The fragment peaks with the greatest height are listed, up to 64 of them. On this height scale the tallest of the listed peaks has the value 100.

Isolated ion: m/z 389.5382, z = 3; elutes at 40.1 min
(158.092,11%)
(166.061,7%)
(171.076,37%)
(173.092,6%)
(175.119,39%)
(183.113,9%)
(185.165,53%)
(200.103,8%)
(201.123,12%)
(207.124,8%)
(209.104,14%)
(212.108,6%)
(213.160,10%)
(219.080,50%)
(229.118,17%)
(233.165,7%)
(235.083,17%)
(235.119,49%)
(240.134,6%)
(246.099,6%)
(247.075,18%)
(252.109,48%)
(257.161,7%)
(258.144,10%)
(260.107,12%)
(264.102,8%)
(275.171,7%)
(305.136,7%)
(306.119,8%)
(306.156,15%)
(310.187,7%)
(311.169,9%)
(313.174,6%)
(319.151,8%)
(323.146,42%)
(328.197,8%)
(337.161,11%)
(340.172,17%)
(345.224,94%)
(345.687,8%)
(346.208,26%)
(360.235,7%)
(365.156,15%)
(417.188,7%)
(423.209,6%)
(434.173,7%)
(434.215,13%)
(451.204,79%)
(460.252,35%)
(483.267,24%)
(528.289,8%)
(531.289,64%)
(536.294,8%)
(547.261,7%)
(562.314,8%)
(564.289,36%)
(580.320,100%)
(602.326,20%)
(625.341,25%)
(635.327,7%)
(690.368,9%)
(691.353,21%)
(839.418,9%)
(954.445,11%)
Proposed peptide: VLDMQPHAQK
Confidence: confident
Modified residues: none; Precursor mass error: +1.2 ppm; Share of listed intensity explained: 26%; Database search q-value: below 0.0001; Species: Ruegeria pomeroyi; Precursor neutral mass: 1165.593 Da; Residues the ladder does not order: V1-L2, M4-Q5, Q9-K10
What each peak is:
| m/z | ion |
|---|---|
| 185.165 | a2 |
| 213.160 | b2 |
| 257.161 | y2-H2O |
| 258.144 | y2-NH3 |
| 275.171 | y2 |
| 306.156 | PHA internal |
| 328.197 | y3-H2O |
| 337.161 | HAQ internal |
| 346.208 | y3 |
| 434.215 | QPHA internal |
| 483.267 | y4 |
| 580.320 | y5 |
| 691.353 | y6-NH3 |
| 839.418 | y7 |
| 954.445 | y8 |
Probable co-eluting peptide: NHAQLAADGIR (3+), giving y1 175.119, b2 252.109, b3 323.146, y3 345.224, b4 451.204, y4 460.252, y5 531.289, b5 564.289, y6 602.326, b6 635.327

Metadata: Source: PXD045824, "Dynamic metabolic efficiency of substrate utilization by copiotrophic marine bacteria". The study's record names Alteromonas macleodii and Ruegeria pomeroyi DSS-3. The sample: strain: DSS-3; material: cells; medium: glucose + acetate. Proteolysis was carried out with trypsin. Which instrument? Orbitrap Fusion.